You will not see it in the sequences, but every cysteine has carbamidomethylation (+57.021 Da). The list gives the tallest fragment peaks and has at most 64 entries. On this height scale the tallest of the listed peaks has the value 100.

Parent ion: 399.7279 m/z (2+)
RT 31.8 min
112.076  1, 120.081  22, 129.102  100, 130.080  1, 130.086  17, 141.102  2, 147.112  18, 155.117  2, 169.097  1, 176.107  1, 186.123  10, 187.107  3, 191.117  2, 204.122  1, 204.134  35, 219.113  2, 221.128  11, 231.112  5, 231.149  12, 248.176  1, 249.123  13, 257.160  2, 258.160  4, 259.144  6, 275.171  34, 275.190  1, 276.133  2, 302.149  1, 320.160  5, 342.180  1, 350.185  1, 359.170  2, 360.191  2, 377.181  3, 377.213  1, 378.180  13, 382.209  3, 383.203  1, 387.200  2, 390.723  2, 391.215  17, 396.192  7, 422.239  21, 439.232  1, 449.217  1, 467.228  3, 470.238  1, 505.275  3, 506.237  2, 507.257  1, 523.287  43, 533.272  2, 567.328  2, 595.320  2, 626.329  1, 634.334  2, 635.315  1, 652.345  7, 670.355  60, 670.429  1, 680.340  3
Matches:
- KFTFAGK [0.99]
Modified residues: none
Monoisotopic mass: 797.4436 Da
Error: -2.9 ppm
Order not shown by the fragments: none
Peak identities:
147.112 y1
204.134 y2
275.171 y3
422.239 y4
523.287 y5
670.355 y6
377.213 b3
595.320 b5
652.345 b6
129.102 y1-18
130.086 y1-17
186.123 y2-18
187.107 y2-17
257.160 y3-18
505.275 y5-18
258.160 b2-18
259.144 b2-17
360.191 b3-17
507.257 b4-17
634.334 b6-18
635.315 b6-17
248.176 a2
567.328 a5
390.723 precursor-18^2+
391.215 precursor-17^2+
191.117 int. FA-28
219.113 int. FA
221.128 int. FT-28
231.112 int. FT-18
249.123 int. FT
276.133 int. FAG
302.149 int. TFA-18
320.160 int. TFA
377.181 int. TFAG
378.180 int. FTF-18
396.192 int. FTF
467.228 int. FTFA
120.081 immonium F

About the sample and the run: Conditions of this sample: organism: Glycine max; material: soybean protein isolate; extract: alkaline extraction, acid precipitation, soluble at pH 7.2, ultrafiltration 3 kDa. Proteins were proteolysed with trypsin. Note that the data were acquired on Orbitrap Exploris 480 with HCD fragmentation.